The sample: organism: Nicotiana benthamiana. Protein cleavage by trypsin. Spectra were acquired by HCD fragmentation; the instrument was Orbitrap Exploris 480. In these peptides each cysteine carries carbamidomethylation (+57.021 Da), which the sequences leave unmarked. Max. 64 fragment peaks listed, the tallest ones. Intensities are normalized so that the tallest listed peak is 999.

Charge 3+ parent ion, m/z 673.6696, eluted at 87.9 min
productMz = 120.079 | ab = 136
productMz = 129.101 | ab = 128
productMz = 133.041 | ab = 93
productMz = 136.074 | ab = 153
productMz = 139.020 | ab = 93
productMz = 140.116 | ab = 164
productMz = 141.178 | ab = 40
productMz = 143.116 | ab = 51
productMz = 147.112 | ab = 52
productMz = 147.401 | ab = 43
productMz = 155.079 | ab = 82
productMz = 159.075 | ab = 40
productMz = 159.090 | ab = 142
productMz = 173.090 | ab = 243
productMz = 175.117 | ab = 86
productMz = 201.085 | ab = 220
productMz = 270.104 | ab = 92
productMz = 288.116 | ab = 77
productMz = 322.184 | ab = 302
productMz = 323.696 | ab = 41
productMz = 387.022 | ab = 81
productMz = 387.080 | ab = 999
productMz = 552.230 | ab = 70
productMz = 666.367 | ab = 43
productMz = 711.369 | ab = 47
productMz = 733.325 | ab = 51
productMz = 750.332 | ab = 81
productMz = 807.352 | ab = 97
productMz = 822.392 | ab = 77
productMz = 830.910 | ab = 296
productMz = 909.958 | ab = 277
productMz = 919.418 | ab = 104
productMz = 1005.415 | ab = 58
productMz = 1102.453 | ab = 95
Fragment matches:
ion	m/z
y1	175.117
y2	322.184
y6	750.332
y7	807.352
y15++	830.910
y17++	909.958
b2	201.085
b3	288.116
b7	711.369
y15-NH3++	822.392
b3-H2O	270.104
a2	173.090
internal GP	155.079
internal SA	159.075
Imm-F	120.079
Leading candidate: AESAPVRPLSGFGPSEDFR
Confidence in the match: probable, 90%
Chemical formula: C89H135N25O29; Mass error: +0.6 ppm; Share of listed intensity explained: 46%; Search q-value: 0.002; Precursor neutral mass: 2017.987 Da; Order not fixed by the main ion series: A1-E2, P5-R7, P8-F12, P14-D17